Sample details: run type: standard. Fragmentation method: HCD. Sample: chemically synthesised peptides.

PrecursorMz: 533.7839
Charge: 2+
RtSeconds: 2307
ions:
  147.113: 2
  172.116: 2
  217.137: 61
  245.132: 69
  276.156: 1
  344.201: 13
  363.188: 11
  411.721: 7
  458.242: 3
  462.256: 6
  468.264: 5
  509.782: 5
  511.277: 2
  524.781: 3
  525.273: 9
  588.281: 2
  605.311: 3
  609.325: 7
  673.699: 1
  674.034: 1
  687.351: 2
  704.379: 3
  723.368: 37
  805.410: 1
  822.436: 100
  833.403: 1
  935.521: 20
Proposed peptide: MLVNFVSEK - almost certain
Mods: none
Theoretical neutral mass: 1065.5529 Da
Precursor error: +0.4 ppm
Explained intensity: 97%
Order not fixed by the main ion series: none
Identified fragments: 147.113 y1; 217.137 a2; 245.132 b2; 276.156 y2; 344.201 b3; 363.188 y3; 411.721 y7^2; 458.242 b4; 462.256 y4; 468.264 y8^2; 524.781 precursor-18^2; 525.273 precursor-17^2; 588.281 b5-17; 605.311 b5; 609.325 y5; 687.351 b6-17; 704.379 b6; 723.368 y6; 805.410 y7-17; 822.436 y7; 935.521 y8